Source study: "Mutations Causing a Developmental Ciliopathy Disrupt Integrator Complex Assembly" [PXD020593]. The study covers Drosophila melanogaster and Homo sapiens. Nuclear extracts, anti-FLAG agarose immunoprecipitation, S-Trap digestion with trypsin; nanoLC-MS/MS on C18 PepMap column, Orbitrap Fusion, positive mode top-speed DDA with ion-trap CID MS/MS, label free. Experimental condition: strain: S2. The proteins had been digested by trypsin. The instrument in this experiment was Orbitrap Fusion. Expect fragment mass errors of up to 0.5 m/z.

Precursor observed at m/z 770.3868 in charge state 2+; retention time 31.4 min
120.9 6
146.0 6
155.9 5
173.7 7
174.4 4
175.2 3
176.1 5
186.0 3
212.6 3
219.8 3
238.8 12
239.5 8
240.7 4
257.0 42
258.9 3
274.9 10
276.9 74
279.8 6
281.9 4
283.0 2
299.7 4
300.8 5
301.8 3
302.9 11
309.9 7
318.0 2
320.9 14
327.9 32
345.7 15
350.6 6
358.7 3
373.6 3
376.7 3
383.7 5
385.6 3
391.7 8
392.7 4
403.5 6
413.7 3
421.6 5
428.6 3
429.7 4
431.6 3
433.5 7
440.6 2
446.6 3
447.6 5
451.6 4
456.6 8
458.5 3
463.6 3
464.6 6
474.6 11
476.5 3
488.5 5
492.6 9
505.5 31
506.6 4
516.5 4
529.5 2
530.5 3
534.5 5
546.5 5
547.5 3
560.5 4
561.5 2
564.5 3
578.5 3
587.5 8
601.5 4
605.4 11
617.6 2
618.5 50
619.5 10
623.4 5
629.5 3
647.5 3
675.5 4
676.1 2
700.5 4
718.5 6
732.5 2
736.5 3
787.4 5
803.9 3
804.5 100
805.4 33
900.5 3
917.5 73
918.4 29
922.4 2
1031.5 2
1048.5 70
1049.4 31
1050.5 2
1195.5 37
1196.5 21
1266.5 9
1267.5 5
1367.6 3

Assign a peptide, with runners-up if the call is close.
ATTAFMLWLNDTR
ID confidence: very high, 99%

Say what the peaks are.
mz,ion
474.6,b5-H2O
492.6,b5
505.5,y4
506.6,y4 iso1
605.4,b6-H2O
618.5,y5
619.5,y5 iso1
623.4,b6
718.5,b7-H2O
736.5,b7
787.4,y6-NH3
804.5,y6
805.4,y6 iso1
917.5,y7
918.4,y7 iso1
922.4,b8
1048.5,y8
1049.4,y8 iso1
1195.5,y9
1196.5,y9 iso1
1266.5,y10
1267.5,y10 iso1

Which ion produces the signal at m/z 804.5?
m/z 804.5 corresponds to y6, i.e. the last 6 residues (WLNDTR), charge 1+.

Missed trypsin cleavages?
No.